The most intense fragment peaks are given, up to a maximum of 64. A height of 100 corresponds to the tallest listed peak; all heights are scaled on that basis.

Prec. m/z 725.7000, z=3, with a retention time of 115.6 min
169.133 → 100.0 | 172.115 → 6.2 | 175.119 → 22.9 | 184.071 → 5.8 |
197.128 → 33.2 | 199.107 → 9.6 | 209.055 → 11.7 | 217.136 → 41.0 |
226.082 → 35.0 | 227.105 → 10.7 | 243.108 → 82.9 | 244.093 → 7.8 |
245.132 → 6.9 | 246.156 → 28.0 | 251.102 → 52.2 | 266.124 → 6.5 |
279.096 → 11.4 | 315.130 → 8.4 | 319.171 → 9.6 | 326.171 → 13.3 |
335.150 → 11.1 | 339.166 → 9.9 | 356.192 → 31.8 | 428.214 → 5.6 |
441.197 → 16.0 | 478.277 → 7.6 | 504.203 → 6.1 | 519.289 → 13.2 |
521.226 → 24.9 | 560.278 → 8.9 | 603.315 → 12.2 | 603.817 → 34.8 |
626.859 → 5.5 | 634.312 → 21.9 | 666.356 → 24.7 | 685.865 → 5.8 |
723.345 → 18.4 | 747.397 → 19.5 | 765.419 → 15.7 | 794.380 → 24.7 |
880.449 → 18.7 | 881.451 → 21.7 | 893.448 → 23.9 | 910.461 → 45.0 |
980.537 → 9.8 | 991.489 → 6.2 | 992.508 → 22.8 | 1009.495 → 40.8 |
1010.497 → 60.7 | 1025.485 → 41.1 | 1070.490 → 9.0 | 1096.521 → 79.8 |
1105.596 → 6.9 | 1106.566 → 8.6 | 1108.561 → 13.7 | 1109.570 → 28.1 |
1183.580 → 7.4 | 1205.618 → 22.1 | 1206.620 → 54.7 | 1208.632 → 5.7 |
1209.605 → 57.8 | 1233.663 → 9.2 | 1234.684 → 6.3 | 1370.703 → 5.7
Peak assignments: 175.119 is y1, 246.156 is y2, 251.102 is a2, 279.096 is b2, 560.278 is y5, 685.865 is y12 2+, 723.345 is y6, 794.380 is y7, 893.448 is y8, 992.508 is y9, 1070.490 is b9, 1105.596 is y10, 1183.580 is b10, 1233.663 is y11, 1370.703 is y12
Ranked matches: {"DYNEALVHQIVVAYQAN[+0.9840]AR": "80%", "DYNEALVHQIVVAYQ[+0.9840]ANAR": "15%"}
These differ only in where the modification sits.
Protein match: Large ribosomal subunit protein uL4 (rplD, Q1LI38) | Species: Cupriavidus metallidurans | Precursor neutral mass: 2174.078 Da

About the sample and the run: Sampled organism(s): Cupriavidus metallidurans CH34. Recorded for this sample: medium: Tris-buffered mineral salt medium with sodium gluconate. The digest was prepared with trypsin. Measured on Orbitrap Exploris 480 (HCD).